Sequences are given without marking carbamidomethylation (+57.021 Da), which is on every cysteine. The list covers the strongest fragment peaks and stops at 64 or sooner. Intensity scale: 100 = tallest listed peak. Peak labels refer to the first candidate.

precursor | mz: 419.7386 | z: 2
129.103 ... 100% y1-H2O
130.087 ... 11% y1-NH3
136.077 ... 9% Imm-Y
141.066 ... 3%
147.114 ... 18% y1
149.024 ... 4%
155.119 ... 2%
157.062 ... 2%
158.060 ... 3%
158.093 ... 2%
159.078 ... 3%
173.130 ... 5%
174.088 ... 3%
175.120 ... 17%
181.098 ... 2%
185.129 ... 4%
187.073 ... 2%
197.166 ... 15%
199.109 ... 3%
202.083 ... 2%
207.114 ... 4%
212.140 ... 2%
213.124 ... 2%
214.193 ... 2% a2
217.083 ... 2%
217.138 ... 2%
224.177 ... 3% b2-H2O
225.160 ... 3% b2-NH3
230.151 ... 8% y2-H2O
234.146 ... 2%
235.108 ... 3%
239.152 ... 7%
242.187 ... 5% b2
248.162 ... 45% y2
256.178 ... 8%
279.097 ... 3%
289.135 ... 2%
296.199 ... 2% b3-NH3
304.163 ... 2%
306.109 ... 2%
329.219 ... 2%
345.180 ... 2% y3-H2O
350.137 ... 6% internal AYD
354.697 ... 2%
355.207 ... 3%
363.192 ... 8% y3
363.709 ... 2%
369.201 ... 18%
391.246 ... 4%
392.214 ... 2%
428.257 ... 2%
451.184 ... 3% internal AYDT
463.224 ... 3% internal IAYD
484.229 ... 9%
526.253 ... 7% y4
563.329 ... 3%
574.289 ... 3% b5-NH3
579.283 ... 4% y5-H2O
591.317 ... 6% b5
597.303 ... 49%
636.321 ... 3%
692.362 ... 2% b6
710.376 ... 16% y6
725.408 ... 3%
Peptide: KIAYDTK
Estimated confidence: 0.99
Alternatives: none found
Formula: C38H63N9O12 | Precursor error: +3.6 ppm | Explained intensity: 56% | Neutral mass: 837.463 Da | Order not shown by the fragments: none

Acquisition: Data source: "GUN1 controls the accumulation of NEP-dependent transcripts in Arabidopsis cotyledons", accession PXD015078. Derived from Arabidopsis thaliana. Soluble proteins from ground 6 DAS seedlings in HEPES buffer, short SDS-PAGE, in-gel trypsin digestion; nanoLC on a 40 cm C18 column, 60 min gradient, Q Exactive HF DDA (top 30). Protease used: trypsin.